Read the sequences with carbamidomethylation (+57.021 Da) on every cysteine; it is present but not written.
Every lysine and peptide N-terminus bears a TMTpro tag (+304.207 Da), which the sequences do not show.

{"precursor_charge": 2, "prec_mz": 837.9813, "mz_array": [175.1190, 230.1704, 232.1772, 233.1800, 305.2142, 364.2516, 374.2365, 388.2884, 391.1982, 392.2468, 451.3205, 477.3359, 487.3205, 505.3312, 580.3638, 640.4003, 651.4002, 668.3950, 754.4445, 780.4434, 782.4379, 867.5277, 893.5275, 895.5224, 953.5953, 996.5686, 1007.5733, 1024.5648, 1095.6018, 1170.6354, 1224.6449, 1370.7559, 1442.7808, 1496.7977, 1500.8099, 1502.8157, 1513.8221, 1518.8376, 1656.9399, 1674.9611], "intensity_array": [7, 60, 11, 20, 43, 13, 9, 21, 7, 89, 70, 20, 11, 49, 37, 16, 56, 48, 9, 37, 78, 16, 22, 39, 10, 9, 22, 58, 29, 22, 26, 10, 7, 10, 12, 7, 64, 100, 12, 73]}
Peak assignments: {"y1": 451.32, "y2": 580.36, "y3": 651.40, "y4": 780.44, "y5": 893.53, "y6": 1007.57, "y7": 1170.64, "b1": 392.25, "b2": 505.33, "b3": 668.40, "b4": 782.44, "b5": 895.52, "b6": 1024.56, "b7": 1095.60, "b8": 1224.64, "b2-H2O": 487.32, "a1": 364.25, "a2": 477.34, "a3": 640.40, "a4": 754.44, "a5": 867.53, "a6": 996.57, "parent": 1674.96, "internal IYN": 391.20, "intact tag": 305.21}
Peptide call: SIYNLEAEK
P(correct): 0.99
Calculated monoisotopic mass: 1673.9485 Da
Error: -0.3 ppm
Intensity explained: 71%
Bonds covered: 8 of 8
Protein: Troponin T, cardiac muscle (TNNT2, P45379)
Position in protein: 249-257
Organism: Homo sapiens
Cleavage: one end was not made by the enzyme

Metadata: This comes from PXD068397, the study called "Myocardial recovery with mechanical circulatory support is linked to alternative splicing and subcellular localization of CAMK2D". The sample analysed here came from Homo sapiens. Proteolysis was carried out with trypsin. Acquired on Q Exactive HF-X. Note that fragments of known charge are reported as if singly charged.